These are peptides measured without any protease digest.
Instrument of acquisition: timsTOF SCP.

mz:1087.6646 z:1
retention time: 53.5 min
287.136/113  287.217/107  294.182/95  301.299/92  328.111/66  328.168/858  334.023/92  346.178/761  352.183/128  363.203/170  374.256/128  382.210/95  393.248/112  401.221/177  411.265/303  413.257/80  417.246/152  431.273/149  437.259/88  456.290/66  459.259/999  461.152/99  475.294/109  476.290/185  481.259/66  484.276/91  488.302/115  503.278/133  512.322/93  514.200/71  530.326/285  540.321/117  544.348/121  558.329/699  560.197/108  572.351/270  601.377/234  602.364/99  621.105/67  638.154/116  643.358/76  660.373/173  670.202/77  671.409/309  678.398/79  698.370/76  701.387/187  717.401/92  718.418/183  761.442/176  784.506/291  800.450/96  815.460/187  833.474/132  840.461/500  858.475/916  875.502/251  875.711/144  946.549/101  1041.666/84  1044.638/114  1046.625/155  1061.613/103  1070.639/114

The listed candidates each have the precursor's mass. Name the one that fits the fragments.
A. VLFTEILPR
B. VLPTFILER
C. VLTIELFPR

(B)
Compare the matched b and y ions: 1 for A, 7 for B and 1 for C.

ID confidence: 0.99
Peak annotations: 328.17 (internal PTF-H2O), 346.18 (internal PTF), 393.25 (b4-H2O), 411.27 (b4), 417.25 (y3), 459.26 (internal LPTF), 475.29 (internal TFIL), 512.32 (y4-H2O), 530.33 (y4), 540.32 (b5-H2O), 558.33 (b5), 572.35 (internal PTFIL), 660.37 (y5-NH3), 671.41 (b6), 701.39 (internal PTFILE), 761.44 (y6-NH3), 784.51 (b7), 858.48 (y7-NH3), 875.50 (y7), 1070.64 (p-NH3)